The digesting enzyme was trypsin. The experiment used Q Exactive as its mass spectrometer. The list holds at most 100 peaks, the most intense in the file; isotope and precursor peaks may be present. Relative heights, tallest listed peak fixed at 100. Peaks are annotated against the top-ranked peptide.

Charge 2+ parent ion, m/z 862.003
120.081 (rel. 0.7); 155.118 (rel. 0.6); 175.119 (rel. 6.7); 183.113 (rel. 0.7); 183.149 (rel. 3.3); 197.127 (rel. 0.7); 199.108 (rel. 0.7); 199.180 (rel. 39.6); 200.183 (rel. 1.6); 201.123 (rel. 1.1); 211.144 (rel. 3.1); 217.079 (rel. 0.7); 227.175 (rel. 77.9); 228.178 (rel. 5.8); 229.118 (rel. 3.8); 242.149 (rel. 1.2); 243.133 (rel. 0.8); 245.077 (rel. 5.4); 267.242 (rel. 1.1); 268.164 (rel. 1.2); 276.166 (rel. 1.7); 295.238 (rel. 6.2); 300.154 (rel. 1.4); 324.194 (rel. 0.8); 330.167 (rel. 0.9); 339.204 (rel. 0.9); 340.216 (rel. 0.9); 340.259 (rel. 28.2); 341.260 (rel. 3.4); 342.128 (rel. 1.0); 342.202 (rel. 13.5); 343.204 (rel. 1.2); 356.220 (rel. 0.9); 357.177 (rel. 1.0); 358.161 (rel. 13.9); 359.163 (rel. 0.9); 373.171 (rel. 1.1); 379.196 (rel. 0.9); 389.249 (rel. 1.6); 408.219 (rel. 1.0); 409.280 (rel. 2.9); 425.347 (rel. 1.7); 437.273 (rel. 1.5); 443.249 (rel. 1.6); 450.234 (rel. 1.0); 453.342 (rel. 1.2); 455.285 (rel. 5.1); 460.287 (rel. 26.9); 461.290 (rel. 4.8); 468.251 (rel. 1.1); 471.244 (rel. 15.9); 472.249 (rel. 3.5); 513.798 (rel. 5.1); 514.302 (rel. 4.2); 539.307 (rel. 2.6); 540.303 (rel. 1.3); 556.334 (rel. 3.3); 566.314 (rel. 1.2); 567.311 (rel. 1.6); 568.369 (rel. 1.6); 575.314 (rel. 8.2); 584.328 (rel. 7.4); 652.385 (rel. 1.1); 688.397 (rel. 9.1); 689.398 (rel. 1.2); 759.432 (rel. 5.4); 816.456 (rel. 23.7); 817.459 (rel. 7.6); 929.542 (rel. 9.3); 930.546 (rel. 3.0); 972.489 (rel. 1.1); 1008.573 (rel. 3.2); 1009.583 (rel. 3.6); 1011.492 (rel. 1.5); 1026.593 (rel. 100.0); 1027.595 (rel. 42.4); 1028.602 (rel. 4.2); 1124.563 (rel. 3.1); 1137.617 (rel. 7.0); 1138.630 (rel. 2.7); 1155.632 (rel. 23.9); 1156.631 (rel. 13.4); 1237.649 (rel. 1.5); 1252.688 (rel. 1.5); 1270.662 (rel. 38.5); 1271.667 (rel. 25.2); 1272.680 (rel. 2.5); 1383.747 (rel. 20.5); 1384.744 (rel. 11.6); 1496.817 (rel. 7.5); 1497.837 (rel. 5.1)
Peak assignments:
175.119 y1 +R
276.166 y2 +T
389.249 y3 +L
460.287 y4 +A
575.314 y5 +D
688.397 y6 +L
759.432 y7 +A
816.456 y8 +G
929.542 y9 +L
1026.593 y10 +P
513.798 y10^2
1155.632 y11 +E
1270.662 y12 +D
1383.747 y13 +L
1496.817 y14 +L
227.175 b2 +LL
340.259 b3 +L
453.342 b4 +L
568.369 b5 +D
1008.573 y10-18
1137.617 y11-18
199.180 a2
425.347 a4
183.149 PL-28 internal
201.123 LD-28 internal
211.144 PL internal
229.118 LD internal
242.149 LGA internal
245.077 DE internal
268.164 PLG internal
300.154 ALD internal
339.204 PLGA internal
342.128 DEP internal
342.202 LLD internal
357.177 GALD internal
358.161 LDE internal
455.285 LLLD internal
471.244 LLDE internal
567.311 PLGALD internal
200.183 a2 iso1
228.178 b2 iso1
341.260 b3 iso1
343.204 LLD internal iso1
359.163 LDE internal iso1
461.290 y4 iso1
472.249 LLDE internal iso1
514.302 y10^2 iso1
689.398 y6 iso1
817.459 y8 iso1
930.546 y9 iso1
1009.583 y10-18 iso1
1027.595 y10 iso1
1028.602 y10 iso2
1138.630 y11-18 iso1
1156.631 y11 iso1
1271.667 y12 iso1
1272.680 y12 iso2
1384.744 y13 iso1
Interpretation: LLLLDEPLGALDALTR - very high
Formula: C78H135N19O24; Calculated monoisotopic mass: 1721.9927 Da; Intensity explained: 92%; Bond coverage: 14 of 15; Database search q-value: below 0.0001